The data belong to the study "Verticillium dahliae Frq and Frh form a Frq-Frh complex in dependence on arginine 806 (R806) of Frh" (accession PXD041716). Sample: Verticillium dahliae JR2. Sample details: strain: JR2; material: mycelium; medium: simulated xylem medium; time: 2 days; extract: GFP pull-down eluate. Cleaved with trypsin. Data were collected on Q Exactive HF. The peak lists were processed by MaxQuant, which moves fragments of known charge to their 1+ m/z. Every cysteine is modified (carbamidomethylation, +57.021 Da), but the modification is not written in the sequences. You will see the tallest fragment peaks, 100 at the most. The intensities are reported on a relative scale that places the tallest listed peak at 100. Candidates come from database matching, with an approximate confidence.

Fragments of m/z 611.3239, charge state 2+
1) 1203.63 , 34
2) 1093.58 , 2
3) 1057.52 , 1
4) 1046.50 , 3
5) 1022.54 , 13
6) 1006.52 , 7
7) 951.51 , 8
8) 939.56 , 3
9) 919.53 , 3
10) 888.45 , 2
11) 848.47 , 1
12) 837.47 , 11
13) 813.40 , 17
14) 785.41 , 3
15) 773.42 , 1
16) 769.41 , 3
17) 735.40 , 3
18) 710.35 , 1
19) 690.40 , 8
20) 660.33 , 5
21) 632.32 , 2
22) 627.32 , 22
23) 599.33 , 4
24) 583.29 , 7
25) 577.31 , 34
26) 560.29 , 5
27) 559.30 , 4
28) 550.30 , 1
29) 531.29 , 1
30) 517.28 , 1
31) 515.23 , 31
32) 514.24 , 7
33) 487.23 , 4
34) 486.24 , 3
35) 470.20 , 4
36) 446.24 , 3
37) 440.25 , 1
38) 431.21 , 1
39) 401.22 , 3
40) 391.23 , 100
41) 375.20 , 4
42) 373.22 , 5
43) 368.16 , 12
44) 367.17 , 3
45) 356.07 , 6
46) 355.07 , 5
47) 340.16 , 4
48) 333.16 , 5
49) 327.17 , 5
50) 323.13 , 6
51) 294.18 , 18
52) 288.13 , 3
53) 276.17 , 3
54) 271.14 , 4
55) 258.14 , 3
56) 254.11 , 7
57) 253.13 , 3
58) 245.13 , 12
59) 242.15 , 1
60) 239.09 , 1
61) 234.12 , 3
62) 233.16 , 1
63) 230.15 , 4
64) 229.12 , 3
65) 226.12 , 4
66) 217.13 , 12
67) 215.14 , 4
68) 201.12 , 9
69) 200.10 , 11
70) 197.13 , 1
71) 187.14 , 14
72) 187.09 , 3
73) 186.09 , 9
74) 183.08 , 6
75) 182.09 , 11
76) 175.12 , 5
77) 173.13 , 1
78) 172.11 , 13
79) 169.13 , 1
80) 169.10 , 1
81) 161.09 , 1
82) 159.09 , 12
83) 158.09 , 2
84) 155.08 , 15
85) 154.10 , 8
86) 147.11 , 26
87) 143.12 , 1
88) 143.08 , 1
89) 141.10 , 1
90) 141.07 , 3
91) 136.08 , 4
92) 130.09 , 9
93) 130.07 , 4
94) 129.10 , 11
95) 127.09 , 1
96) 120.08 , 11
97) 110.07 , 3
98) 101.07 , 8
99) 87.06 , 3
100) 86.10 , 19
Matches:
1. QAANFLWPFK - high, 99%
Modifications: none; Elemental formula: C61H84N14O13; Calculated monoisotopic mass: 1220.6342 Da; Precursor error: -0.8 ppm; Matched intensity: 69%; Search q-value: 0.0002
Assigned peaks:
| m/z | ion |
|---|---|
| 147.11 | y(1) |
| 294.18 | y(2) |
| 391.23 | y(3) |
| 577.31 | y(4) |
| 690.40 | y(5) |
| 837.47 | y(6) |
| 951.51 | y(7) |
| 1022.54 | y(8) |
| 1093.58 | y(9) |
| 200.10 | b(2) |
| 271.14 | b(3) |
| 129.10 | y(1)-H2O |
| 130.09 | y(1)-NH3 |
| 276.17 | y(2)-H2O |
| 373.22 | y(3)-H2O |
| 559.30 | y(4)-H2O |
| 560.29 | y(4)-NH3 |
| 182.09 | b(2)-H2O |
| 183.08 | b(2)-NH3 |
| 253.13 | b(3)-H2O |
| 254.11 | b(3)-NH3 |
| 367.17 | b(4)-H2O |
| 368.16 | b(4)-NH3 |
| 514.24 | b(5)-H2O |
| 515.23 | b(5)-NH3 |
| 627.32 | b(6)-H2O |
| 813.40 | b(7)-H2O |
| 1057.52 | b(9)-H2O |
| 101.07 | a(1) |
| 172.11 | a(2) |
| 143.08 | internal AA |
| 158.09 | internal AN-CO |
| 186.09 | internal AN |
| 217.13 | internal PF-CO |
| 245.13 | internal PF |
| 333.16 | internal ANF |
| 375.20 | internal NFL |
| 431.21 | internal WPF |
| 446.24 | internal ANFL |
| 86.10 | immonium L/I |
| 87.06 | immonium N |
| 120.08 | immonium F |
| 159.09 | immonium W |